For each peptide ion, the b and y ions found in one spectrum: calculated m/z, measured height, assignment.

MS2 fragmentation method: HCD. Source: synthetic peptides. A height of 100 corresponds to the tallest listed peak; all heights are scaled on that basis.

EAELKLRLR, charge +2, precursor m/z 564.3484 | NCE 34
175.1190 | 93 [y1]
201.0870 | 39 [b2]
288.2030 | 24 [y2]
330.1296 | 52 [b3]
343.2452 | 14 [y5^2]
399.7873 | 90 [y6^2]
444.3041 | 11 [y3]
464.3085 | 35 [y7^2]
477.2926 | 4 [b8^2]
499.8271 | 100 [y8^2]
557.3882 | 22 [y4]
684.3926 | 4 [b6]
685.4832 | 21 [y5]
798.5672 | 11 [y6]
840.4938 | 22 [b7]
953.5778 | 22 [b8]

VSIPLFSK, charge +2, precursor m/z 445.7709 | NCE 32
147.1128 | 6 [y1]
187.1077 | 19 [b2]
234.1448 | 10 [y2]
296.1787 | 11 [y5^2]
352.7207 | 1 [y6^2]
381.2133 | 29 [y3]
494.2973 | 8 [y4]
591.3501 | 100 [y5]
704.4341 | 13 [y6]
791.4662 | 23 [y7]

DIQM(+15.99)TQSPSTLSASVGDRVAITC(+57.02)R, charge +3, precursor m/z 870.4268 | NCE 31
175.1190 | 23 [y1]
229.1183 | 14 [b2]
357.1768 | 43 [b3]
438.2476 | 9 [y7^2]
504.2122 | 20 [b4]
524.2719 | 6 [y9^2]
605.2599 | 7 [b5]
617.3221 | 7 [y11^2]
652.8406 | 6 [y12^2]
696.3566 | 19 [y13^2]
752.8987 | 6 [y14^2]
803.4225 | 8 [y15^2]
820.3505 | 5 [b7]
846.9385 | 11 [y16^2]
875.4880 | 12 [y7]
895.4649 | 100 [y17^2]
938.9809 | 68 [y18^2]
995.4810 | 17 [b19^2]
1003.0102 | 38 [y19^2]
1053.5341 | 49 [y20^2]
1087.5415 | 8 [b21^2]
1127.0518 | 9 [y21^2]

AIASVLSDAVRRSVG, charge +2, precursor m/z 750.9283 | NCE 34
185.1284 | 82 [b2]
256.1656 | 31 [b3]
343.1976 | 28 [b4]
372.7274 | 100 [y7^2]
418.2408 | 11 [y4]
442.2660 | 24 [b5]
530.2989 | 10 [y10^2]
620.3621 | 8 [b12^2]
623.3491 | 24 [y12^2]
658.8677 | 34 [y13^2]
663.8781 | 13 [b13^2]
713.4122 | 8 [b14^2]
744.4475 | 44 [y7]
946.5065 | 12 [y9]
1059.5906 | 13 [y10]

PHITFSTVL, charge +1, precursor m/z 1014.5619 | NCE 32
235.1190 | 100 [b2]
348.2030 | 30 [b3]
449.2507 | 16 [b4]
596.3191 | 15 [b5]
683.3511 | 9 [b6]
784.3988 | 9 [b7]
883.4672 | 8 [b8]

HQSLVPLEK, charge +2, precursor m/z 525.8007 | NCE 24
147.1128 | 36 [y1]
266.1248 | 100 [b2]
276.1554 | 16 [y2]
331.6847 | 6 [b6^2]
353.1568 | 9 [b3]
452.7480 | 4 [b8^2]
457.2713 | 26 [y8^2]
466.2408 | 31 [b4]
486.2922 | 73 [y4]
565.3093 | 64 [b5]
698.4447 | 9 [y6]
775.4461 | 14 [b7]
785.4767 | 90 [y7]
904.4887 | 20 [b8]
913.5353 | 39 [y8]

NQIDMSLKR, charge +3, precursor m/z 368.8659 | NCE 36
175.1190 | 75 [y1]
208.6526 | 3 [y3^2]
243.1088 | 3 [b2]
252.1686 | 16 [y4^2]
303.2139 | 30 [y2]
317.6889 | 20 [y5^2]
375.2024 | 23 [y6^2]
416.2980 | 25 [y3]
503.3300 | 100 [y4]
634.3705 | 24 [y5]
749.3975 | 33 [y6]

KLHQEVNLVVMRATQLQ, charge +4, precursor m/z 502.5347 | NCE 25
147.0764 | 100 [y1]
260.1605 | 20 [y2]
318.6768 | 2 [b5^2]
354.5416 | 4 [b9^3]
368.2110 | 3 [b6^2]
425.2325 | 15 [b7^2]
473.7606 | 3 [y8^2]
481.7745 | 57 [b8^2]
483.2783 | 6 [b12^3]
489.2667 | 4 [y4]
506.9573 | 2 [b13^3]
523.2948 | 3 [y9^2]
531.3087 | 50 [b9^2]
540.6398 | 16 [b14^3]
560.3038 | 4 [y5]
580.8430 | 10 [b10^2]
583.3260 | 25 [b15^3]
724.4138 | 2 [b12^2]
759.9323 | 3 [b13^2]
810.4561 | 13 [b14^2]
847.4454 | 3 [y7]
849.4577 | 2 [b7]
874.4854 | 75 [b15^2]
962.5418 | 4 [b8]
1061.6102 | 3 [b9]

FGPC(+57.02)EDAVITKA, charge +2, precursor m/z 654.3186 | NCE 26
205.0972 | 5 [b2]
218.1499 | 11 [y2]
319.1976 | 15 [y3]
432.2816 | 11 [y4]
462.1806 | 3 [b4]
503.7473 | 2 [y9^2]
531.3501 | 3 [y5]
552.2737 | 100 [y10^2]
580.7844 | 21 [y11^2]
591.2231 | 2 [b5]
602.3872 | 4 [y6]
706.2501 | 2 [b6]
717.4141 | 7 [y7]
777.2872 | 2 [b7]
846.4567 | 7 [y8]
876.3557 | 10 [b8]
989.4397 | 9 [b9]
1006.4874 | 8 [y9]
1090.4874 | 3 [b10]
1103.5402 | 7 [y10]
1160.5616 | 4 [y11]

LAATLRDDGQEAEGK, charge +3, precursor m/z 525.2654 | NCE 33
147.1128 | 10 [y1]
185.1284 | 25 [b2]
204.1343 | 19 [y2]
256.1656 | 2 [b3]
333.1768 | 5 [y3]
404.2140 | 6 [y4]
417.1854 | 1 [y8^2]
521.2698 | 2 [b10^2]
533.2566 | 5 [y5]
552.7495 | 2 [y10^2]
609.2914 | 7 [y11^2]
621.3097 | 3 [b12^2]
659.8153 | 20 [y12^2]
661.3151 | 2 [y6]
695.3339 | 100 [y13^2]
718.3366 | 5 [y7]
730.8524 | 64 [y14^2]
833.3635 | 1 [y8]

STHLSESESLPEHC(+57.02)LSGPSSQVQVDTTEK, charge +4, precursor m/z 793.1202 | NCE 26
147.1128 | 2 [y1]
326.1459 | 3 [b3]
377.2031 | 5 [y3]
410.7060 | 6 [y7^2]
439.2299 | 10 [b4]
460.2402 | 10 [y8^2]
478.2508 | 10 [y4]
479.7093 | 6 [b9^2]
524.2695 | 2 [y9^2]
536.2513 | 5 [b10^2]
567.7855 | 2 [y10^2]
593.2777 | 28 [y5]
650.2950 | 2 [b18^3]
655.3046 | 3 [b6]
659.8279 | 6 [y12^2]
679.3057 | 8 [b19^3]
688.3386 | 2 [y13^2]
692.3461 | 48 [y6]
708.3164 | 5 [b20^3]
717.8284 | 2 [b13^2]
784.0254 | 14 [b22^3]
797.8438 | 5 [b14^2]
820.4047 | 100 [y7]
854.3858 | 32 [b15^2]
859.7344 | 3 [b24^3]
871.3792 | 5 [b8]
897.9018 | 34 [b16^2]
919.4731 | 59 [y8]
926.4125 | 75 [b17^2]
958.4113 | 13 [b9]
974.9389 | 3 [b18^2]
1018.4549 | 29 [b19^2]
1047.5317 | 10 [y9]
1049.9891 | 6 [y19^2]
1061.9709 | 11 [b20^2]
1071.4952 | 12 [b10]
1126.0002 | 40 [b21^2]
1134.5637 | 6 [y10]
1175.5344 | 10 [b22^2]
1221.5957 | 3 [y11]
1239.5637 | 3 [b23^2]

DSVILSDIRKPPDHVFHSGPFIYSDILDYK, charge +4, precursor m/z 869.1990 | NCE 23
147.1128 | 17 [y1]
203.0663 | 23 [b2]
302.1347 | 54 [b3]
310.1761 | 74 [y2]
415.2187 | 37 [b4]
425.2031 | 19 [y3]
508.7504 | 7 [y8^2]
528.3028 | 9 [b5]
538.2871 | 9 [y4]
651.3712 | 16 [y5]
682.0252 | 10 [b18^3]
687.3530 | 21 [y11^2]
701.0323 | 18 [b19^3]
718.8908 | 37 [b13^2]
733.3833 | 7 [b20^3]
759.3798 | 13 [y13^2]
766.3981 | 24 [y6]
782.4061 | 67 [b21^3]
787.4203 | 8 [b14^2]
820.1008 | 60 [b22^3]
827.9092 | 9 [y14^2]
853.4302 | 62 [y7]
874.4552 | 19 [b23^3]
910.4887 | 9 [b16^2]
915.4780 | 28 [y23^3]
941.8082 | 23 [b25^3]
953.8203 | 7 [y24^3]
979.0181 | 34 [b17^2]
979.5029 | 46 [b26^3]
982.8310 | 32 [y25^3]
1016.4935 | 100 [y8]
1019.5071 | 32 [y17^2]
1020.5257 | 97 [y26^3]
1022.5342 | 27 [b18^2]
1051.0449 | 19 [b19^2]
1055.5399 | 35 [b28^3]
1058.2203 | 65 [y27^3]
1077.0205 | 6 [y18^2]
1091.2432 | 8 [y28^3]
1125.5470 | 6 [y19^2]
1129.5775 | 28 [y9]
1173.1055 | 10 [b21^2]
1229.6475 | 14 [b22^2]
1276.6460 | 9 [y10]
1311.1792 | 8 [b23^2]
1373.6987 | 12 [y11]
1430.7202 | 9 [y12]